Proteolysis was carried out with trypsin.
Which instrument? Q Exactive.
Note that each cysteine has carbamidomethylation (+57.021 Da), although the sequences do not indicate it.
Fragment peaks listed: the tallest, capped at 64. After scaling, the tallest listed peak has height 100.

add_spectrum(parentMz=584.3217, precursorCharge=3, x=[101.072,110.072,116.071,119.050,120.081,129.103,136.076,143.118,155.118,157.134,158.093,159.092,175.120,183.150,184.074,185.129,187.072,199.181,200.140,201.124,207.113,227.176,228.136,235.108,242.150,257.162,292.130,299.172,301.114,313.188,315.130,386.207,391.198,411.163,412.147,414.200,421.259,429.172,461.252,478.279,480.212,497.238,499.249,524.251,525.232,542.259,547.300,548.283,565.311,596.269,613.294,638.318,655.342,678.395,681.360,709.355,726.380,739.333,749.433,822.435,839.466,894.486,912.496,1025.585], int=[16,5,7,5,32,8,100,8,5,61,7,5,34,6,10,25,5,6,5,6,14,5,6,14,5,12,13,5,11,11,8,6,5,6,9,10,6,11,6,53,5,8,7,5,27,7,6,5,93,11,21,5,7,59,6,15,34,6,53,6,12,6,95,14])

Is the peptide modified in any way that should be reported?
The answer is no.

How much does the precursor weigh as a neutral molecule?
Multiplying (m/z − 1.00728) by 3 gives a neutral mass of 1749.943 Da.

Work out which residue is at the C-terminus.
R, arginine.

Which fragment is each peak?
175.120 y(1); 421.259 y(3); 478.279 y(4); 565.311 y(5); 678.395 y(6); 749.433 y(7); 912.496 y(8); 1025.585 y(9); 185.129 b(2); 313.188 b(3); 499.249 b(5); 613.294 b(6); 726.380 b(7); 839.466 b(8); 158.093 y(1)-NH3; 257.162 y(2)-NH3; 461.252 y(4)-NH3; 547.300 y(5)-H2O; 548.283 y(5)-NH3; 894.486 y(8)-H2O; 596.269 b(6)-NH3; 709.355 b(7)-NH3; 822.435 b(8)-NH3; 157.134 a(2); 187.072 internal-GE; 199.181 internal-II-CO; 200.140 internal-NI-CO; 201.124 internal-LS; 207.113 internal-YA-CO; 227.176 internal-II; 228.136 internal-NI; 235.108 internal-YA; 242.150 internal-IQ; 292.130 internal-SGF; 299.172 internal-IQG; 301.114 internal-GEN; 315.130 internal-QGE; 391.198 internal-SGFV; 414.200 internal-GENI; 429.172 internal-QGEN; 101.072 imm Q; 120.081 imm F; 136.076 imm Y

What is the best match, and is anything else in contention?
AIQGENIIYALSGFVR, confident, 99%

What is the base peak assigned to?
m/z 136.076 is labelled imm Y, which refers to the immonium ion of tyrosine.

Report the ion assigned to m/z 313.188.
The ion b(3) gives the peak at m/z 313.188; it corresponds to the first 3 residues (AIQ), charge 1+.

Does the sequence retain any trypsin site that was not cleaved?
None.

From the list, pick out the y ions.
y1, y3, y4, y5, y6, y7, y8 and y9.